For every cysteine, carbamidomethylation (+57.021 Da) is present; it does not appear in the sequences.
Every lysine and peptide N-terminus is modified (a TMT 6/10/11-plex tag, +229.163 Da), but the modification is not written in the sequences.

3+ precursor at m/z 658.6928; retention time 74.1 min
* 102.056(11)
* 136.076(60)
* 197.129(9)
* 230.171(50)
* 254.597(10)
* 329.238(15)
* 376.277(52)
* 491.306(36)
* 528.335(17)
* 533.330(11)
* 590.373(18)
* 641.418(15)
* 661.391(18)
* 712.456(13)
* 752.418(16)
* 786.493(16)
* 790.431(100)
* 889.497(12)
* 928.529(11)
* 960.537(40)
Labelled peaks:
ion	m/z
imm E	102.06
imm Y	136.08
tag ion	230.17
b1	329.24
y1	376.28
y2	491.31
b3	533.33
b4	661.39
y4	752.42
b5	790.43
b6	889.50
b7	960.54
Peptide: VFGQEVAYVNFDK (prob. 99%)
PTMs: only the fixed ones
Molecular formula: C87[13C]8H142N18[15N]2O25
Calculated mass: 1973.0664 Da
Explained intensity: 80%
Bond coverage: 9 of 12
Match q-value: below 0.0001
Neutral mass: 1973.057 Da

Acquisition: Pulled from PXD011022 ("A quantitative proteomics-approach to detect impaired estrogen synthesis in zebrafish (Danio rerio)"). The biological source of the sample is Danio rerio. Experimental condition: material: testis; time: 21 days exposure. Digested with trypsin. The peptides were measured on Q Exactive.